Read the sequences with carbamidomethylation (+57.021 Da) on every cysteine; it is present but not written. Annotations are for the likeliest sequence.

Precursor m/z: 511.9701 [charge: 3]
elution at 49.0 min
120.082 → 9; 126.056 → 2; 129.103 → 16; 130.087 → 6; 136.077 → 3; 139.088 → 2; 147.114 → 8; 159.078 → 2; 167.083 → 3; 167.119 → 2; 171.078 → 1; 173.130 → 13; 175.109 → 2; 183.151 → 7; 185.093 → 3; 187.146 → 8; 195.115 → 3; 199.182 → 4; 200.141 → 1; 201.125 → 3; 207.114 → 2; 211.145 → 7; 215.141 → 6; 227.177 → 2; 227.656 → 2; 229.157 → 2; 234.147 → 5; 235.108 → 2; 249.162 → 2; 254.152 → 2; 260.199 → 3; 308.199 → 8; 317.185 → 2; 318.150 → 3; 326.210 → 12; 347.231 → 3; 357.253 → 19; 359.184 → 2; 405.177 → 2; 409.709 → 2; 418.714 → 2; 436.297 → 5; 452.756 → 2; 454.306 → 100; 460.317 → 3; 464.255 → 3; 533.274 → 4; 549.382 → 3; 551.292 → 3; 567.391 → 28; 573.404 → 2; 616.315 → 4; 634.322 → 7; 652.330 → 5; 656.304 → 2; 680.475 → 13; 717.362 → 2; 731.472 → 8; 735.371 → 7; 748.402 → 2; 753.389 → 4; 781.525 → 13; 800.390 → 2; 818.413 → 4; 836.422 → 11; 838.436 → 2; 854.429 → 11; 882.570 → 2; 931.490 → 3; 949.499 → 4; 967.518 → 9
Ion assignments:
- 147.114: y1 +K
- 260.199: y2 +I
- 357.253: y3 +P
- 454.306: y4 +P
- 227.656: y4++
- 567.391: y5 +L
- 680.475: y6 +L
- 781.525: y7 +T
- 882.570: y8 +T
- 317.185: b3 +KTS
- 464.255: b4 +F
- 551.292: b5 +S
- 652.330: b6 +T
- 753.389: b7 +T
- 854.429: b8 +T
- 967.518: b9 +L
- 129.103: y1-H2O
- 130.087: y1-NH3
- 436.297: y4-H2O
- 533.274: b5-H2O
- 634.322: b6-H2O
- 735.371: b7-H2O
- 836.422: b8-H2O
- 418.714: b8-H2O++
- 949.499: b9-H2O
- 167.119: internal PP-CO
- 183.151: internal LP-CO
- 187.146: internal TL-CO
- 195.115: internal PP
- 199.182: internal LL-CO
- 207.114: internal SF-CO
- 211.145: internal LP
- 215.141: internal TL
- 227.177: internal LL
- 235.108: internal SF
- 308.199: internal LPP
- 120.082: F immonium
Possible sequences:
#1 KTSFSTTTLLPPIK (confidence 99%)
Formula: C71H120N16O21; Calculated mass: 1532.8814 Da; Error: +4.6 ppm; Bond coverage: 11 of 13; Protein match: Interleukin-17 receptor B (IL17RB, Q9NRM6); Location: 320-333; Protein's organism: Homo sapiens; Residues whose order the peaks leave open: K1-S3

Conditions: The sample was prepared from Homo sapiens. For digestion, trypsin was used. Precursors were fragmented using HCD.